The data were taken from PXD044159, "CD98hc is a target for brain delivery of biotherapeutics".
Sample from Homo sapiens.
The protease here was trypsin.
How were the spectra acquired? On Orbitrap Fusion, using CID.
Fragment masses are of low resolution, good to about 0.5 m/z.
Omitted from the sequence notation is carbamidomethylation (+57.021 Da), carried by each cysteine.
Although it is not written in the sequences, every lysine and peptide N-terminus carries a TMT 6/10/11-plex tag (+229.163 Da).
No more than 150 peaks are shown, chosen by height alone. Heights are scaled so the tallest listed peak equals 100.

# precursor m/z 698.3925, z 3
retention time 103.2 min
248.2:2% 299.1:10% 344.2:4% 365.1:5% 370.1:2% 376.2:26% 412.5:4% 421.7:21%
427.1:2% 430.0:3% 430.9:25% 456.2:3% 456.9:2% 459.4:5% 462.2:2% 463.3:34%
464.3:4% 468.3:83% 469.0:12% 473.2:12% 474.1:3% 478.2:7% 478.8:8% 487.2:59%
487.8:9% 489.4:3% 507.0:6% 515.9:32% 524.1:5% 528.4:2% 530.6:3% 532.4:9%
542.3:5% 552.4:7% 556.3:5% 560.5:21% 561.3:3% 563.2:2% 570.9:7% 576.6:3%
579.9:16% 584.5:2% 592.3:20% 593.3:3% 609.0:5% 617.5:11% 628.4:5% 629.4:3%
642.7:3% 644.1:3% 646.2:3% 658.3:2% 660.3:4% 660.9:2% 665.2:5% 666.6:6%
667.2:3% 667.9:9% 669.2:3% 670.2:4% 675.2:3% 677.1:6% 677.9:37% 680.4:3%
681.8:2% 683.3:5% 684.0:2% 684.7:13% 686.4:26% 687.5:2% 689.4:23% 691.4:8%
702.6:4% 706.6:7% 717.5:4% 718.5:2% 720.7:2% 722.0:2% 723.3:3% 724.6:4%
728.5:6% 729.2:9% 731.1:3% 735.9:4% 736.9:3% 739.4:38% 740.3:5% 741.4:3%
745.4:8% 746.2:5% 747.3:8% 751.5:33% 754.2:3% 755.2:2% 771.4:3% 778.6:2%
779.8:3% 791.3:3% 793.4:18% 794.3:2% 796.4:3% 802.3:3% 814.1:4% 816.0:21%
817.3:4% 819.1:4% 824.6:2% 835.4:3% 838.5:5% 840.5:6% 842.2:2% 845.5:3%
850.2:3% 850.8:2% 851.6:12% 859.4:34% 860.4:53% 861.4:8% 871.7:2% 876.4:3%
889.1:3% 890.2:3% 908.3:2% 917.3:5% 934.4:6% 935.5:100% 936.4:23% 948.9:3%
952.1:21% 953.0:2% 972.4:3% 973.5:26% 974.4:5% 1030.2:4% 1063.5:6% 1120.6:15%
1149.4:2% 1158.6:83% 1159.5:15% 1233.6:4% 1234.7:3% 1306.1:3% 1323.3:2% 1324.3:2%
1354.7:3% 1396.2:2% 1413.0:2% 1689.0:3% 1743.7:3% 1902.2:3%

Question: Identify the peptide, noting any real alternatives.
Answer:
1) SATGNSILGQPVFESK (confidence 99%)

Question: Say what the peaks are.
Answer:
376.2: y1
430.9: b7++
463.3: y2
464.3: y2 M+1
468.3: y6++
487.2: b8++
489.4: b3
515.9: b9++
532.4: y7++
560.5: y8++
579.9: b10++
592.3: y3
593.3: y3 M+1
617.5: y9++
660.3: b5
677.9: b12++
717.5: y11++
729.2: b6-H2O
739.4: y4
740.3: y4 M+1
747.3: b6
751.5: b13++
816.0: b14++
838.5: y5
859.4: b15++
860.4: b7
861.4: b7 M+1
889.1: y15++
935.5: y6
936.4: y6 M+1
973.5: b8
974.4: b8 M+1
1063.5: y7
1120.6: y8
1158.6: b10
1159.5: b10 M+1
1233.6: y9
1234.7: y9 M+1
1354.7: b12

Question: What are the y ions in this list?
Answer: y1, y2, y3, y4, y5, y6, y7, y8, y9, y11 and y15.